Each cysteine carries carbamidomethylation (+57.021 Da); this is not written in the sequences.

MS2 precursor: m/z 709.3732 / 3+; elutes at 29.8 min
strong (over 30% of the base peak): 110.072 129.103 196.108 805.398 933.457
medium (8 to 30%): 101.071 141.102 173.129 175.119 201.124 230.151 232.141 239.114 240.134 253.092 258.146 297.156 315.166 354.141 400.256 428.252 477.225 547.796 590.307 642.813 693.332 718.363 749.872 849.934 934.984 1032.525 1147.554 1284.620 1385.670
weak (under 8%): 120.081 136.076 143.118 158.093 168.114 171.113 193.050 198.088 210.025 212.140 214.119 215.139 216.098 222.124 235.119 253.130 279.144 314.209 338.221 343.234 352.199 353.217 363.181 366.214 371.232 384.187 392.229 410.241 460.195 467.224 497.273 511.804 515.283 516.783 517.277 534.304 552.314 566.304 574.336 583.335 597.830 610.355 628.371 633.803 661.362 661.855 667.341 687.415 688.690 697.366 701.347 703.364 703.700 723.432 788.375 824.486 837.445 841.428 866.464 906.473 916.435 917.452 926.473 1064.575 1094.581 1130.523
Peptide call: TK(+27.99)GLSILTHDVQSQLNMGR
Assignment confidence: 70%
Alternative assignments: (+27.99)-TKGLSILTHDVQSQLNMGR - 15%; T(+27.99)KGLSILTHDVQSQLNMGR - 5%
Positional isomers that this scan does not fully resolve.
Species: Homo sapiens
Neutral mass: 2125.098 Da
Labelled peaks, assuming the first: y1 +R = 175.119 | y2 +G = 232.141 | y3 +M = 363.181 | y4 +N = 477.225 | y4 2+ = 239.114 | y5 +L = 590.307 | y6 +Q = 718.363 | y7 +S = 805.398 | y8 +Q = 933.457 | y8 2+ = 467.224 | y9 +V = 1032.525 | y10 +D = 1147.554 | y11 +H = 1284.620 | y11 2+ = 642.813 | y12 +T = 1385.670 | y12 2+ = 693.332 | y13 2+ +L = 749.872 | y15 2+ +SI = 849.934 | y16 2+ +L = 906.473 | y17 2+ +G = 934.984 | b2 +TK(+27.99) = 258.146 | b3 +G = 315.166 | b4 +L = 428.252 | b5 +S = 515.283 | b6 +I = 628.371 | b7 2+ +L = 371.232 | b10 +THD = 1094.581 | b10 2+ = 547.796 | b12 2+ +VQ = 661.362 | y1-NH3 = 158.093 | y4-NH3 = 460.195 | y6-NH3 = 701.347 | y7-NH3 = 788.375 | y8-NH3 = 916.435 | y10-NH3 = 1130.523 | y11-H2O 2+ = 633.803 | y15-NH3 2+ = 841.428 | y17-NH3 2+ = 926.473 | b2-H2O = 240.134 | b3-H2O = 297.156 | b4-H2O = 410.241 | b5-H2O = 497.273 | b6-H2O = 610.355 | b7-H2O = 723.432 | b8-H2O = 824.486 | a2 = 230.151 | a4 = 400.256 | prec-H2O 3+ = 703.364 | prec-NH3 3+ = 703.700 | internal GL-CO = 143.118 | internal GL = 171.113 | internal LS-CO = 173.129 | internal QS-H2O = 198.088 | internal LS = 201.124 | internal K(+27.99)G = 214.119 | internal LT = 215.139 | internal QS = 216.098 | internal HD = 253.092 | internal LSI = 314.209 | internal LTH = 352.199 | internal THD = 354.141 | Imm-Q = 101.071 | Imm-H = 110.072

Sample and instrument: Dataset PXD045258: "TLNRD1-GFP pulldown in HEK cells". Material from Homo sapiens was analysed. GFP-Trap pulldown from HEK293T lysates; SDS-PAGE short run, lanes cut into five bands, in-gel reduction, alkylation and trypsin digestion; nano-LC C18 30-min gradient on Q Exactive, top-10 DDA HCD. Sample details: strain: HEK293T; material: cell lysate; genotype: transient expression of GFP-TLNRD1; treatment: GFP-TLNRD1 bait; medium: DMEM with 10% fetal bovine serum; extract: GFP-Trap pulldown. The digestion used trypsin. MS instrument: Orbitrap Fusion Lumos | fragmentation: HCD.